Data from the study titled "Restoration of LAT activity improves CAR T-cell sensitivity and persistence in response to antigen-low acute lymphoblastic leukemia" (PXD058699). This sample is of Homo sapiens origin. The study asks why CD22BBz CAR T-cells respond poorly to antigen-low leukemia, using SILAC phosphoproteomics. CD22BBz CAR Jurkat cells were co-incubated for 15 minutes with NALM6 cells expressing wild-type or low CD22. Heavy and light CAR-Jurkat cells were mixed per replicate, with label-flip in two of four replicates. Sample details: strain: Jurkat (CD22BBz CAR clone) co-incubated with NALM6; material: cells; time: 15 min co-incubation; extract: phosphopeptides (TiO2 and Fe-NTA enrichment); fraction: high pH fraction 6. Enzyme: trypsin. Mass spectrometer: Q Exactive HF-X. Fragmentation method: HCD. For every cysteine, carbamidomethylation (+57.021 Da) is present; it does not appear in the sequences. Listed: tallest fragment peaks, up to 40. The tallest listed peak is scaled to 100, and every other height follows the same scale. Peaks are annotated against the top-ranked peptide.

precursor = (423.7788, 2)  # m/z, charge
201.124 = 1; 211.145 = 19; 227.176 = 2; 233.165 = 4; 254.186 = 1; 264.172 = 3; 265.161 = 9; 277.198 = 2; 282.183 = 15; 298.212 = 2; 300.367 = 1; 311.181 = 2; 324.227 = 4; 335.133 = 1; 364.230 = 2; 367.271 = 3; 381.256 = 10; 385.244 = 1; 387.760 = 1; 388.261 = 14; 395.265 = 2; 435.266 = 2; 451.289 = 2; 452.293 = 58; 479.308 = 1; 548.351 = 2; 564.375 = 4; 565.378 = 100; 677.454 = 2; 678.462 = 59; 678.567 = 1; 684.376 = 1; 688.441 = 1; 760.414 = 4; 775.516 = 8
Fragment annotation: 565.378 b6, 678.462 y6, 452.293 y4, 211.145 int. PI, 282.183 b3, 388.261 y7 2+, 381.256 y3, 265.161 y2-NH3, 775.516 y7, 324.227 int. PII, 367.271 a4, 264.172 b3-H2O, 227.176 int. II, 364.230 y3-NH3, 395.265 b4, 435.266 y4-NH3, 548.351 y5-NH3, 298.212 int. IIA, 254.186 a3, 201.124 int. VT, 385.244 int. IAVT
Peptide call: APIIAVTR(+6.02) - near certain
Mods: a heavy SILAC label on R8
Theoretical neutral mass: 845.5430 Da
Mass error: +0.0 ppm
Backbone bonds with an ion: 6 of 7
Protein match: Pyruvate kinase PKM (PKM, P14618)
Species: Homo sapiens
Measured neutral mass: 845.543 Da